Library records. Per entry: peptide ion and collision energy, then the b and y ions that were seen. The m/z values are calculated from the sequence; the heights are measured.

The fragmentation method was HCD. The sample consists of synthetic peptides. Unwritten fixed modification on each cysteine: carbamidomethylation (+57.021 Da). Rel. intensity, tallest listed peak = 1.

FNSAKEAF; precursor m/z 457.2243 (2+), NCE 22
166.086[0.490] "y1",
237.123[0.113] "y2",
262.119[0.667] "b2",
326.669[0.009] "y6^2+",
339.166[0.007] "b6^2+",
349.151[0.084] "b3",
366.166[0.061] "y3",
374.685[0.098] "b7^2+",
383.690[0.029] "y7^2+",
420.188[0.018] "b4",
494.261[0.141] "y4",
548.283[0.026] "b5",
565.298[0.187] "y5",
652.330[1.000] "y6",
677.325[0.064] "b6",
748.362[0.250] "b7",
766.373[0.318] "y7"

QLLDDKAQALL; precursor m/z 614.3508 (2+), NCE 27
132.102[0.241] "y1",
242.150[0.286] "b2",
245.186[0.109] "y2",
355.234[0.070] "b3",
493.779[0.067] "y9^2+",
548.803[0.133] "b10^2+",
873.468[0.604] "y8",
983.516[0.091] "b9",
986.552[1.000] "y9"

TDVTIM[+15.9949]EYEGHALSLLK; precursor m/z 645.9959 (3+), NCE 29
147.113[0.173] "y1",
187.144[0.170] "y3^2+",
217.082[1.000] "b2",
260.197[0.134] "y2",
316.150[0.262] "b3",
373.281[0.042] "y3",
391.250[0.015] "y7^2+",
417.198[0.156] "b4",
419.761[0.044] "y8^2+",
460.313[0.149] "y4",
484.282[0.041] "y9^2+",
530.282[0.019] "b5",
565.814[0.085] "y10^2+",
573.397[0.070] "y5",
630.335[0.117] "y11^2+",
644.434[0.133] "y6",
677.317[0.008] "b6",
682.295[0.011] "b12^2+",
703.853[0.881] "y12^2+",
760.395[0.490] "y13^2+",
781.493[0.069] "y7",
810.919[0.768] "y14^2+",
838.515[0.221] "y8",
860.453[0.350] "y15^2+",
917.966[0.061] "y16^2+",
967.557[0.182] "y9",
1130.620[0.158] "y10",
1259.663[0.158] "y11",
1406.698[0.082] "y12"

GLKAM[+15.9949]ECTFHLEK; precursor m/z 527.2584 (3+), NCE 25
147.113[0.444] "y1",
171.113[0.252] "b2",
276.155[0.118] "y2",
337.187[0.094] "y5^2+",
370.245[0.091] "b4",
387.711[0.090] "y6^2+",
389.239[0.169] "y3",
403.680[0.095] "b7^2+",
467.726[0.161] "y7^2+",
526.298[0.326] "y4",
596.268[0.236] "b10^2+",
605.765[0.190] "y9^2+",
641.284[0.728] "y10^2+",
646.323[0.235] "b6",
652.810[0.160] "b11^2+",
673.367[0.324] "y5",
705.331[1.000] "y11^2+",
717.331[0.688] "b12^2+",
774.414[0.340] "y6"

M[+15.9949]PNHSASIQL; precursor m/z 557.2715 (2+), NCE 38
132.102[0.351] "y1",
245.095[0.068] "b2",
260.160[0.131] "y2",
292.118[0.067] "b5^2+",
327.637[0.122] "b6^2+",
359.138[0.073] "b3",
371.153[0.195] "b7^2+",
496.197[0.245] "b4",
583.229[0.231] "b5",
654.266[0.320] "b6",
741.298[1.000] "b7",
854.383[0.154] "b8"

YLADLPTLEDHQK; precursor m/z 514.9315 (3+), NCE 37
147.113[0.101] "y1",
206.619[0.014] "y3^2+",
264.132[0.013] "y4^2+",
275.171[0.207] "y2",
277.155[0.493] "b2",
328.654[0.009] "y5^2+",
348.192[0.043] "b3",
385.196[0.041] "y6^2+",
412.230[0.708] "y3",
435.719[0.070] "y7^2+",
463.219[0.175] "b4",
484.246[1.000] "y8^2+",
527.257[0.334] "y4",
540.788[0.082] "y9^2+",
576.303[0.075] "b5",
598.301[0.007] "y10^2+",
633.820[0.007] "y11^2+",
656.300[0.417] "y5",
673.356[0.008] "b6",
769.384[0.495] "y6",
870.432[0.550] "y7",
967.484[0.895] "y8",
1080.568[0.034] "y9",
1195.595[0.026] "y10",
1266.632[0.007] "y11"